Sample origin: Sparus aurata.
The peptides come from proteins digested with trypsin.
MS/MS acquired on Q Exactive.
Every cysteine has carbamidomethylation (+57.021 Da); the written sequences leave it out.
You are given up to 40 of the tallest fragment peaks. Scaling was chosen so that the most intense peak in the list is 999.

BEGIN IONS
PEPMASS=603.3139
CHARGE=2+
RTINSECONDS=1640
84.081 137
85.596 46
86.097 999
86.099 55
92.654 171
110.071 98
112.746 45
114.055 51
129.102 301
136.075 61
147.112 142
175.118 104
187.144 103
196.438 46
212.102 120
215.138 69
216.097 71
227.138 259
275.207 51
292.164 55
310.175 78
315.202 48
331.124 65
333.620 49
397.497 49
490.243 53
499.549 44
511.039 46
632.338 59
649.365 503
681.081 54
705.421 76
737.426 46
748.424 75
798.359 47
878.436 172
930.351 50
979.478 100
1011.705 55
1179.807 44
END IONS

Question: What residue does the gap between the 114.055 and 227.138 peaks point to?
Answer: Measured gap 113.083 versus residue mass 113.084: a match to leucine or isoleucine (L/I).

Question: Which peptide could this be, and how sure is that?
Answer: [Acetyl]-ALTNDPNYKK
Probability: 99%

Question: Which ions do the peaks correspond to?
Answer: 84.081 (K-NH3 immonium), 86.097 (L/I immonium), 114.055 (b1), 129.102 (y1-H2O), 136.075 (Y immonium), 147.112 (y1), 187.144 (internal-LT-CO), 212.102 (internal-PN), 215.138 (internal-LT), 216.097 (internal-TN), 227.138 (b2), 275.207 (y2), 292.164 (internal-YK), 310.175 (b3-H2O), 331.124 (internal-TND), 490.243 (y8(2+)), 632.338 (y5-NH3), 649.365 (y5), 878.436 (y7), 979.478 (y8)

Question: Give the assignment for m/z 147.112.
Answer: The peak at m/z 147.112 is the ion y1, which here means the last residue (K), charge 1+.

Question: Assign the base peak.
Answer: The annotation at m/z 86.097 is L/I immonium, which stands for the immonium ion of leucine or isoleucine.

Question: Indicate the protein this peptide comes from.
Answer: Glucose-6-phosphate isomerase (GPI, A0A671TJT3), residues 28 to 37.

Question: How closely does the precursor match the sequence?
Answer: The calculated m/z is 603.3117, so the error is +3.7 ppm.